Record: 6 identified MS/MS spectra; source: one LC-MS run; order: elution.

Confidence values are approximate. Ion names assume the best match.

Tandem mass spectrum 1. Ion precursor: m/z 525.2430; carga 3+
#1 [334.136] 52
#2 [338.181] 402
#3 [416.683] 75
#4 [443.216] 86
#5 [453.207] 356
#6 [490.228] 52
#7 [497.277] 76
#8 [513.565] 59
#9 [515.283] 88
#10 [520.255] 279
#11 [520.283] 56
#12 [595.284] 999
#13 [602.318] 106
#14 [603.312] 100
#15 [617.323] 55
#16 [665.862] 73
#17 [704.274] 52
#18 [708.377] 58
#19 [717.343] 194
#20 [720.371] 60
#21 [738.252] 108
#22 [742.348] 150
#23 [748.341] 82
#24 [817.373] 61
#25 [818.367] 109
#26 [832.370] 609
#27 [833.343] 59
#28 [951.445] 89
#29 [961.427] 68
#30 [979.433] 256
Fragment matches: y2 +YR 338.181, y3 +D 453.207, y5 +AA 595.284, y6 +F 742.348, b5 515.283, b6 +S 602.318, b7 +D 717.343, b8 +D 832.370, b8++ 416.683, b9 +F 979.433, b9++ 490.228, b5-H2O 497.277, b9-H2O 961.427, a9 951.445
Peptide matches:
1. KLEGSSDDFAADYR: 0.99
Theoretical neutral mass: 1572.7056 Da | Stretches of unproven order: K1-S5, Y13-R14

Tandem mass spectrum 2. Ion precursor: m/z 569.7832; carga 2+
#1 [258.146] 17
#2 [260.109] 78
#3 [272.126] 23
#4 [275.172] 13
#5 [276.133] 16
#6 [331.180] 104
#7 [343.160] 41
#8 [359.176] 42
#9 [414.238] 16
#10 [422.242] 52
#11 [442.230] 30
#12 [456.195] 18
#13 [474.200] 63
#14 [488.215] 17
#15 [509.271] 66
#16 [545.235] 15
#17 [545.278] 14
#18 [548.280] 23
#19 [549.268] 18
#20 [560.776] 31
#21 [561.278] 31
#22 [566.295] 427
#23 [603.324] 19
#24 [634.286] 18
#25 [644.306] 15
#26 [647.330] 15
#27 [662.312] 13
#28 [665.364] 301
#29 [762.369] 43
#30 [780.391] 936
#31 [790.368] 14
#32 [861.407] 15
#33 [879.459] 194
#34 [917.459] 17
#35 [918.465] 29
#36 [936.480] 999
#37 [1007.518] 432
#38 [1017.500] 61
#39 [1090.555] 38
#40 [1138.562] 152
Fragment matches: y2 +QK 275.172, y3 +F 422.242, y4 +S 509.271, y5 +G 566.295, y6 +V 665.364, y7 +D 780.391, y8 +V 879.459, y9 +G 936.480, y10 +A 1007.518, b3 +MAG 260.109, b4 +V 359.176, b5 +D 474.200, y2-NH3 258.146, y5-H2O 548.280, y5-NH3 549.268, y9-H2O 918.465, b5-H2O 456.195, a4 331.180, precursor-H2O++ 560.776, precursor 1138.562, int GVD 272.126, int FQ 276.133, int AGVD 343.160, precursor-H2O++ 13C 561.278
Peptide matches:
1. MAGVDVGSFQK: 0.99
Theoretical neutral mass: 1137.5488 Da | Stretches of unproven order: Q10-K11

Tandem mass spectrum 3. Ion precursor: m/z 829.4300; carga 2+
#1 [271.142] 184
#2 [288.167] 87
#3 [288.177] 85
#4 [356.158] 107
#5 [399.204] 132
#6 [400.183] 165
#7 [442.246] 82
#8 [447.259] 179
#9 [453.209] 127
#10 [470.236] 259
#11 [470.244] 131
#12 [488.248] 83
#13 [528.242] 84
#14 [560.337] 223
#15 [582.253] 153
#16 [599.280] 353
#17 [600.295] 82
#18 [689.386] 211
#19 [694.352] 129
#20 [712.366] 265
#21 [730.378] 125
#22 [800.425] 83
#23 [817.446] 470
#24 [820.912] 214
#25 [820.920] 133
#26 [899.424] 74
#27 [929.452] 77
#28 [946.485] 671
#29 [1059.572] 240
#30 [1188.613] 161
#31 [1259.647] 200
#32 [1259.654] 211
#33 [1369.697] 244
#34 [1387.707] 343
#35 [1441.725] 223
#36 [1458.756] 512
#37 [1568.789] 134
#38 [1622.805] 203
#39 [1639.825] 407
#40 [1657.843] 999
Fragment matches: y4 447.259, y5 +L 560.337, y6 +E 689.386, y7 +Q 817.446, y8 +E 946.485, y9 +I 1059.572, y10 +E 1188.613, y11 +A 1259.647, y12 +Q 1387.707, y12++ 694.352, y13 +A 1458.756, b3 +AQA 271.142, b4 +Q 399.204, b5 +A 470.236, b6 +E 599.280, b7 +I 712.366, y7-NH3 800.425, y8-NH3 929.452, y12-H2O 1369.697, y13-NH3 1441.725, y14-H2O 1568.789, b5-NH3 453.209, b6-NH3 582.253, a5 442.246, precursor-NH3++ 820.912, precursor 1657.843, int AQAE 400.183
Peptide matches:
1. AQAQAEIEQELNSVK: 0.99
Theoretical neutral mass: 1656.8319 Da | Stretches of unproven order: A1-Q2, N12-K15

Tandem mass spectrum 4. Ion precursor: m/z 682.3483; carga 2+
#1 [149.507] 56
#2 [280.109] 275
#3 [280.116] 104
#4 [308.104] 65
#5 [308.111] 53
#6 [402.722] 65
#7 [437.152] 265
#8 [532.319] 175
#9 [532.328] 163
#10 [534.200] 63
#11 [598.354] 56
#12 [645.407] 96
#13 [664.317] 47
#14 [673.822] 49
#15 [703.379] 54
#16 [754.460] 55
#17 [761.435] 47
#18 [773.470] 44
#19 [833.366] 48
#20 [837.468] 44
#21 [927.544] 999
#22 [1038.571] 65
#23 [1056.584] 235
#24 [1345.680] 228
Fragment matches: y4 532.328, y5 +I 645.407, y6 +Q 773.470, y8 +PG 927.544, y9 +E 1056.584, b2 +C(cam)F 308.104, b3 +E 437.152, b4 +P 534.200, y9-H2O 1038.571, a2 280.109, precursor-NH3++ 673.822
Peptide matches:
1. C(cam)FEPGQIPFLR: 0.99
Theoretical neutral mass: 1362.6754 Da | Stretches of unproven order: C1-F2, P8-R11

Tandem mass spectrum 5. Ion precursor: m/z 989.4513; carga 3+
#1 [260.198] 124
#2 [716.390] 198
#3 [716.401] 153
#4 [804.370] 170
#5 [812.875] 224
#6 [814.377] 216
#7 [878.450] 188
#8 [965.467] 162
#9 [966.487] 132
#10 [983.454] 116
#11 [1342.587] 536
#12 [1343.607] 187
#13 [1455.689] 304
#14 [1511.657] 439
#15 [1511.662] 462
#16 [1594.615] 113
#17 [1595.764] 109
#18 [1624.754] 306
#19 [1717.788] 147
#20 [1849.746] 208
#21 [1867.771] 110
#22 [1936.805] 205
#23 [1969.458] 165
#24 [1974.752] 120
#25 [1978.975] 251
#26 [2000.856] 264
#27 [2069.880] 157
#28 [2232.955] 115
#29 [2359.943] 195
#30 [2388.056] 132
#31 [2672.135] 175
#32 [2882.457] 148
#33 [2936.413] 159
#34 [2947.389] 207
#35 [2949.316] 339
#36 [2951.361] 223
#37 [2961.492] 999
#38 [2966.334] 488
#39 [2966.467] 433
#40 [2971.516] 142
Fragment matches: y2 +LK 260.198, y6 716.390, y8 +SY 966.487, y11 +C(cam)DT 1342.587, y12 +I 1455.689, b7 804.370, b13 1511.662, b14 +I 1624.754, b17 +C(cam)DT 2000.856, y21-NH3 2388.056, b18-H2O 2069.880, b19-H2O 2232.955, precursor-H2O+++ 983.454, precursor 2966.334
Peptide matches:
1. FVEWGANEM(ox)GLNFIC(cam)DTSYNDQVLK: 0.90
Theoretical neutral mass: 2965.3262 Da | Stretches of unproven order: F1-N7, E8-F13, C15-T17, S18-Y19, N20-V23, L24-K25

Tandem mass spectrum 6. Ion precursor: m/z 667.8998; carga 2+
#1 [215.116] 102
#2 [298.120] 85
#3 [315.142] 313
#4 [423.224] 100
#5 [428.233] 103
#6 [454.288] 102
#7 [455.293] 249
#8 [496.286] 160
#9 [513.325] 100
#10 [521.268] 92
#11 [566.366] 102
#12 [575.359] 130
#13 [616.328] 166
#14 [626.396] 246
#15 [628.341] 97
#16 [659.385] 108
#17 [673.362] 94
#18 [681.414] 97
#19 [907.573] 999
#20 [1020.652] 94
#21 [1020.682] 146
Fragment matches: y4 513.325, y5 +L 626.396, y8 +PLA 907.573, y8++ 454.288, y9 +L 1020.652, b2 +WQ 315.142, b3 +L 428.233, y4-NH3 496.286, b2-NH3 298.120, precursor-NH3++ 659.385
Peptide matches:
1. WQLPLALPLQR: 0.90
Theoretical neutral mass: 1333.7870 Da | Stretches of unproven order: W1-Q2, P4-A6, P8-R11

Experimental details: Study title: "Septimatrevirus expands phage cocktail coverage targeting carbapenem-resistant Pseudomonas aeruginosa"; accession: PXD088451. Digestion: trypsin. Acquisition instrument: timsTOF HT.